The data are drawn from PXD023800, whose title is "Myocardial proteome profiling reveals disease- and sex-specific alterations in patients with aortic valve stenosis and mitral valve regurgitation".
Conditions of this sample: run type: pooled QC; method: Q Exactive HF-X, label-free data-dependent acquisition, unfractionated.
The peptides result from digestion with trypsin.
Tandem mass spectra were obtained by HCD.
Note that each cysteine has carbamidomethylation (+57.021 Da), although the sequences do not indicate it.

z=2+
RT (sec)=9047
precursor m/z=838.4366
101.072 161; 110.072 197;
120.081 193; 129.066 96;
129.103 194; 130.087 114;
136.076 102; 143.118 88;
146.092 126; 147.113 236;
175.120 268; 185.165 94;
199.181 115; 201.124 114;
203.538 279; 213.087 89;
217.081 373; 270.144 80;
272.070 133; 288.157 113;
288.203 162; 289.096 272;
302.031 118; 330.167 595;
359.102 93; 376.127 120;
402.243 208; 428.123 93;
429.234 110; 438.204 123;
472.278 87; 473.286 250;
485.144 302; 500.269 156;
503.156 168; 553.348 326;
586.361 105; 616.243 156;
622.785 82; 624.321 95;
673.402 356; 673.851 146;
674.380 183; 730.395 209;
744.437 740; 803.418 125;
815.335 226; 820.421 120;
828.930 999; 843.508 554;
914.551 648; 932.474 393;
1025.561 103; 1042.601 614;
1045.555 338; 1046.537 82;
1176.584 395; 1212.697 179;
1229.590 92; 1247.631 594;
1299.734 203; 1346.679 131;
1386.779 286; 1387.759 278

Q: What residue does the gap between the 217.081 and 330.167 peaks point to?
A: With a residue mass of 113.084, leucine or isoleucine (L/I) matches the gap of 113.086.

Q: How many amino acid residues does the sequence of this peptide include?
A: 14 residues in total.

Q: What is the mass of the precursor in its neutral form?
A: 1674.859 Da, i.e. (m/z − 1.00728) × 2.

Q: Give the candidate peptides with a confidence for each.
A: SELVAMLEEEELRK, 99%

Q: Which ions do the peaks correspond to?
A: b3 (330.167); y10 (1247.631); y9 (1176.584); y7 (932.474); b2 (217.081); y8 (1045.555); y1 (147.113); y12(2+) (730.395); y1-H2O (129.103); y5 (674.380); b5 (500.269); y11(2+) (673.851); y11 (1346.679); y6 (803.418); y1-NH3 (130.087); b4 (429.234); y10(2+) (624.321); a5 (472.278)
Probably mixed in: QCSSGLQAVASIAGGIR (2+, m/z 837.93): y1 (175.120); y2 (288.203); b2 (289.096); b3 (376.127); y4 (402.243); y7 (673.402); y8 (744.437); y9 (843.508); y11 (1042.601); y13 (1212.697); y14 (1299.734)